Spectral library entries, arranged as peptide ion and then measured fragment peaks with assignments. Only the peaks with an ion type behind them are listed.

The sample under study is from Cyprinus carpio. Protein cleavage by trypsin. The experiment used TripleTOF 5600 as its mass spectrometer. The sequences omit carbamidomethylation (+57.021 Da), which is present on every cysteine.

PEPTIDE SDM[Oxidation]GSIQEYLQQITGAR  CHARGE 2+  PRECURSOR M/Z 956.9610
1049.566/100% y9
671.296/64% b7-CH4SO
1306.693/60% y11
886.508/56% y8
404.229/53% y4
303.177/41% y3
494.151/32% b5
517.307/29% y5
400.217/24% int. QITG
407.124/24% b4
645.364/24% y6
847.322/24% b8-NH3
Confidence in the match: 0.99

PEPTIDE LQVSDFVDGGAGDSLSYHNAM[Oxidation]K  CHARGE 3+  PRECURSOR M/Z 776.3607
242.151/100% b2
616.289/43% y5
225.124/39% b2-NH3
2085.917/34% y20
1359.627/33% y14-CH4SO
350.135/28% int. SDF
993.924/28% y19²⁺
866.399/27% y7
712.319/26% y14²⁺
769.835/26% y15²⁺
302.135/24% int. VSD
120.081/23% imm F
979.472/23% y8
1538.636/20% y15
779.358/20% y6
479.229/20% y4
892.889/20% y17²⁺
819.367/17% y16²⁺
341.217/17% b3
1423.648/17% y14
415.233/14% y4-CH4SO
Confidence in the match: 0.99